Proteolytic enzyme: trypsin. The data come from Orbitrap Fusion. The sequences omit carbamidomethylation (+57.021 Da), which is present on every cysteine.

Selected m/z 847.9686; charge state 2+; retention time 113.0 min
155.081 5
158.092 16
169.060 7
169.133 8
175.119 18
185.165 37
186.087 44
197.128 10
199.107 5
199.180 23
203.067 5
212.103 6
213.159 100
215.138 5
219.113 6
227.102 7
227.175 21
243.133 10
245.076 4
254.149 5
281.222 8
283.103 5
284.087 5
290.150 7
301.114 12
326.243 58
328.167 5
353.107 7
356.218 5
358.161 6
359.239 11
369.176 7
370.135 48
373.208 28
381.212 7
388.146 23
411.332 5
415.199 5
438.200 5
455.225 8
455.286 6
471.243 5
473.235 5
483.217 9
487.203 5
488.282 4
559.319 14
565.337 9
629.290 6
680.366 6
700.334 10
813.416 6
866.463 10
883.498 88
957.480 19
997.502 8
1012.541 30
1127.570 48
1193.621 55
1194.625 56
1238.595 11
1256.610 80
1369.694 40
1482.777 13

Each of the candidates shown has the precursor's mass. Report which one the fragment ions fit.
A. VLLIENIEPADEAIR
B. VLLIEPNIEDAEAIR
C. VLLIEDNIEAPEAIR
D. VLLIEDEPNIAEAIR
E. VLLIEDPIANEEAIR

(D)
Matched ions (b and y): 9 for A, 10 for B, 10 for C, 12 for D and 10 for E.

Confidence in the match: 0.99
Identified fragments:
- 158.092: y1-NH3
- 175.119: y1
- 185.165: a2
- 199.107: int. EP-CO
- 199.180: int. LL-CO
- 212.103: int. PN
- 213.159: b2
- 215.138: int. IE-CO
- 227.102: int. EP
- 227.175: int. LL
- 243.133: int. IE
- 245.076: int. ED
- 326.243: b3
- 356.218: int. LIE
- 358.161: int. IED
- 359.239: y3
- 471.243: int. LIED
- 487.203: int. IEDE
- 488.282: y4
- 559.319: y5
- 883.498: y8
- 1012.541: y9
- 1127.570: y10
- 1238.595: y11-H2O
- 1256.610: y11
- 1369.694: y12
- 1482.777: y13
Likely co-fragmented peptide: NADSIPVMSVDAISFK (2+, m/z 847.42): b2 186.087, b3 301.114, y3 381.212, b4 388.146, y5 565.337, y8 866.463, y9 997.502, y11 1193.621